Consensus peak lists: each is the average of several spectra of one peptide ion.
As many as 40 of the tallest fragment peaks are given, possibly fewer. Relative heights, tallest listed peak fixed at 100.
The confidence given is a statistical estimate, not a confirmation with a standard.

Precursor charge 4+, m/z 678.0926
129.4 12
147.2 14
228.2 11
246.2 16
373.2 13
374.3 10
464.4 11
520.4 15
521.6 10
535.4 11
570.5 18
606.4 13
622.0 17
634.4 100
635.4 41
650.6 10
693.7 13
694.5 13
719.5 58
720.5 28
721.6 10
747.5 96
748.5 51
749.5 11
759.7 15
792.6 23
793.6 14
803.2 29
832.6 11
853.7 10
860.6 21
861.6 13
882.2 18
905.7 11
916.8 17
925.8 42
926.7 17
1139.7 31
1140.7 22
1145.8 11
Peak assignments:
147.2: y1 +K
246.2: y2 +V
464.4: y4 +AF
535.4: y5 +A
792.6: y8 +SGL
905.7: y9 +I
1139.7: y11 +PH
570.5: y11^2
650.6: y12^2 +C[Carbamidomethyl]
759.7: y14^2 +MS
803.2: y15^2 +S
853.7: y16^2 +T
882.2: y17^2 +G
925.8: y18^2 +S
373.2: b3 +RSE
520.4: b4 +F
634.4: b5 +N
747.5: b6 +I
860.6: b7 +L
228.2: y2-H2O
606.4: a5
719.5: a6
832.6: a7
635.4: b5+i
748.5: b6+i
793.6: y8+i
861.6: b7+i
1140.7: y11+i
Suggested sequence: RSEFNILSGTSMSC[Carbamidomethyl]PHISGLAAFVK
Estimated confidence: 99%
Mods: carbamidomethylation on C14
Formula: C118H189N33O36S2
Calculated mass: 2708.3414 Da
Matched intensity: 81%
Cleavages seen: 17 of 24
Stretches of unproven order: R1-E3, M12-S13, P15-H16, S18-L20, A22-F23

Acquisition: Taxon: Zea mays. These are HCD spectra. Fragments were measured at unit resolution, so match them within 0.5 m/z.